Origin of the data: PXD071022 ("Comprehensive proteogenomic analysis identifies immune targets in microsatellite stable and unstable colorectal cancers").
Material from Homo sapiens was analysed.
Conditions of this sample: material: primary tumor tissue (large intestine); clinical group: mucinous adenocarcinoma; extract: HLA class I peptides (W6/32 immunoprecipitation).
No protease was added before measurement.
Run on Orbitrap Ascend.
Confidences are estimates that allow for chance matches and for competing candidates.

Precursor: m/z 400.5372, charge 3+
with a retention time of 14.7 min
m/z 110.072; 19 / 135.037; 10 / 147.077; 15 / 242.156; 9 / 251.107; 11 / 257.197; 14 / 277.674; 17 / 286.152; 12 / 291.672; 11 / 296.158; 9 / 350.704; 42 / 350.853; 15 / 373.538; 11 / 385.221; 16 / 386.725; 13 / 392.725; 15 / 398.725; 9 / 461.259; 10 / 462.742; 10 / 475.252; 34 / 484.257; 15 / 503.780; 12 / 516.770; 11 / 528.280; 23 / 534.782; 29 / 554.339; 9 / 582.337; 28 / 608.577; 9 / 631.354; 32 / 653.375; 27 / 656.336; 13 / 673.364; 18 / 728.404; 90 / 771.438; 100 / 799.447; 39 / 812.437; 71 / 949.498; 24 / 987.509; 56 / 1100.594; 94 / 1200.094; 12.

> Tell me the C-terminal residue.
Residue: methionine (M).

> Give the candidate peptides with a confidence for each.
REIEQRHTM - 0.99

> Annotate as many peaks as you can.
[(110.07, "immonium H"), (251.11, "y2"), (286.15, "b2"), (475.25, "b7++"), (516.77, "b8-H2O++"), (528.28, "b4"), (656.34, "b5"), (812.44, "b6"), (949.50, "b7")]

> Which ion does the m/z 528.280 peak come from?
m/z 528.280 represents b4, namely the first 4 residues (REIE), charge 1+.

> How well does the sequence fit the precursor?
With a calculated m/z of 400.5365, the error comes to +1.7 ppm.

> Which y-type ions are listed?
y2.